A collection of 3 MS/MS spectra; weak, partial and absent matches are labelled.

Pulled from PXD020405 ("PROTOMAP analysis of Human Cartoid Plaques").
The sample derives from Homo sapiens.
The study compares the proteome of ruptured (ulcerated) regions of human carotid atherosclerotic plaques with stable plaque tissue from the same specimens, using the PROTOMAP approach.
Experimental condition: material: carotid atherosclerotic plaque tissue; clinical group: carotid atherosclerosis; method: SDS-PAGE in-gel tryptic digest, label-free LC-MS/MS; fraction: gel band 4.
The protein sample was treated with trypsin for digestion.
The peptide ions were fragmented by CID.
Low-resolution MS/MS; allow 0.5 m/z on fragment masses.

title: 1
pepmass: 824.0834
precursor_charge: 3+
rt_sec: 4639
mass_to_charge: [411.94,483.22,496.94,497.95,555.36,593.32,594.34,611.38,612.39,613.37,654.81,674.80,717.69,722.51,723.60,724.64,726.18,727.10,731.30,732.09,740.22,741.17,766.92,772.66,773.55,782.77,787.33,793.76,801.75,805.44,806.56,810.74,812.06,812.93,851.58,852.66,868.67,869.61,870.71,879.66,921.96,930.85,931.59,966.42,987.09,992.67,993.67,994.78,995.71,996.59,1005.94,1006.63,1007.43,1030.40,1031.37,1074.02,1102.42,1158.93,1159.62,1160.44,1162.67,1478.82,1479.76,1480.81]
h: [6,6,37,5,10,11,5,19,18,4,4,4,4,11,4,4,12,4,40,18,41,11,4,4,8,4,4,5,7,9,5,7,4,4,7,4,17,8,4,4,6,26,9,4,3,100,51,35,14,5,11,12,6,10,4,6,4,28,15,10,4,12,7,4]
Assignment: GPP[Oxidation]GSAGAP[Oxidation]GKDGLNGLP[Oxidation]GPIGP[Oxidation]P[Oxidation]GPR
ID confidence: very low
Other candidates: GPP[Oxidation]GSAGAP[Oxidation]GKDGLNGLP[Oxidation]GPIGPP[Oxidation]GP[Oxidation]R (very low)
Identified fragments for the first candidate: {"411.94": "y8 2+", "483.22": "b6", "496.94": "y10 2+", "555.36": "y5", "593.32": "b8-H2O", "611.38": "b8", "612.39": "y6", "613.37": "y6 isotope", "654.81": "b15 2+", "731.30": "b17-H2O 2+ or b17-NH3 2+", "740.22": "b17 2+", "805.44": "y26 3+ or y8-NH3", "879.66": "y9", "930.85": "y19 2+", "992.67": "y10", "993.67": "y10 isotope", "1030.40": "y22 2+", "1158.93": "y25 2+", "1162.67": "y12", "1478.82": "b17", "1479.76": "b17 isotope"}

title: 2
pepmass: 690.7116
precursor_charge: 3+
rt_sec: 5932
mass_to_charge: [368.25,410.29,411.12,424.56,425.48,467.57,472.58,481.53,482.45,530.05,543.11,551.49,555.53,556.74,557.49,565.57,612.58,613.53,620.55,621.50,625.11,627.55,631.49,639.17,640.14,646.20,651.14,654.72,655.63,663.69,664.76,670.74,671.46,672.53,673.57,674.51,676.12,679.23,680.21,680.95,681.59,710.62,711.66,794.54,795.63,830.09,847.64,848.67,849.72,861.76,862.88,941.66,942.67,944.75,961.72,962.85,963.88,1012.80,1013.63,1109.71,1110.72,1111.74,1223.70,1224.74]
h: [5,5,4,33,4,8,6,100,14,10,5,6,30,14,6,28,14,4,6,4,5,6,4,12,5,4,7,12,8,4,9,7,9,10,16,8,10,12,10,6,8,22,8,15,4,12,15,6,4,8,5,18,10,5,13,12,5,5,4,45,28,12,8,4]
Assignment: VRVELLHNPAFC[Propionamide]SLATTK
ID confidence: high
PTMs: propionamide on C12 | Formula: C92H152N26O26S | Calculated mass: 2069.1092 Da | Explained intensity: 60% | Cleavages seen: 7 of 17 | Organism: Homo sapiens
Identified fragments: {"424.56": "b7 2+", "481.53": "b8 2+", "530.05": "b9 2+ or y14 3+", "555.53": "y10 2+", "565.57": "b10 2+", "612.58": "y11 2+", "620.55": "y6", "639.17": "b11 2+", "680.95": "y12 2+", "710.62": "b6", "711.66": "b6 isotope", "794.54": "y7", "795.63": "y7 isotope", "847.64": "b7", "848.67": "b7 isotope", "861.76": "b15 2+", "941.66": "y8", "942.67": "y8 isotope", "944.75": "b8-NH3", "961.72": "b8", "1109.71": "y10", "1110.72": "y10 isotope", "1223.70": "y11", "1224.74": "y11 isotope"}

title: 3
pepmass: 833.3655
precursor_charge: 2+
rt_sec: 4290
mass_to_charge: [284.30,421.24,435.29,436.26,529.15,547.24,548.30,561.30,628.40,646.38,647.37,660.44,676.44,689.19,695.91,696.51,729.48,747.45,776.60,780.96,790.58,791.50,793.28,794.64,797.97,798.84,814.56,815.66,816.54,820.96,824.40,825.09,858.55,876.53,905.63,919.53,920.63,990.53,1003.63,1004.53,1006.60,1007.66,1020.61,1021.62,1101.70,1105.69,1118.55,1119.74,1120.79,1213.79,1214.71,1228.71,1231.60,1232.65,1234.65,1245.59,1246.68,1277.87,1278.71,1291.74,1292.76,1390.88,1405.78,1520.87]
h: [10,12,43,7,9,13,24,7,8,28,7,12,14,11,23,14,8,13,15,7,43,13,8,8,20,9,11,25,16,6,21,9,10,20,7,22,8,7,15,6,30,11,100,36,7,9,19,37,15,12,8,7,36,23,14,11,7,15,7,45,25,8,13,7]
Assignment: DC[Carbamidomethyl]VGDVTENQIC[Propionamide]NK
ID confidence: high
PTMs: carbamidomethylation on C2 and propionamide on C12 | Formula: C65H108N20O27S2 | Calculated mass: 1664.7134 Da | Explained intensity: 68% | Cleavages seen: 11 of 13 | Organism: Homo sapiens
Identified fragments: {"435.29": "y3", "436.26": "y3 isotope", "547.24": "b5", "548.30": "y4", "628.40": "b6-H2O", "646.38": "b6", "647.37": "b6 isotope", "676.44": "y5", "695.91": "y12 2+", "729.48": "b7-H2O", "747.45": "b7", "790.58": "y6", "791.50": "y6 isotope", "824.40": "parent-H2O 2+", "876.53": "b8", "919.53": "y7", "920.63": "y7 isotope", "990.53": "b9", "1003.63": "y8-NH3", "1004.53": "y8-NH3 isotope", "1020.61": "y8", "1021.62": "y8 isotope", "1101.70": "y9-H2O", "1118.55": "b10", "1119.74": "y9", "1120.79": "y9 isotope", "1231.60": "b11", "1232.65": "b11 isotope", "1234.65": "y10", "1291.74": "y11", "1292.76": "y11 isotope", "1390.88": "y12", "1405.78": "b12"}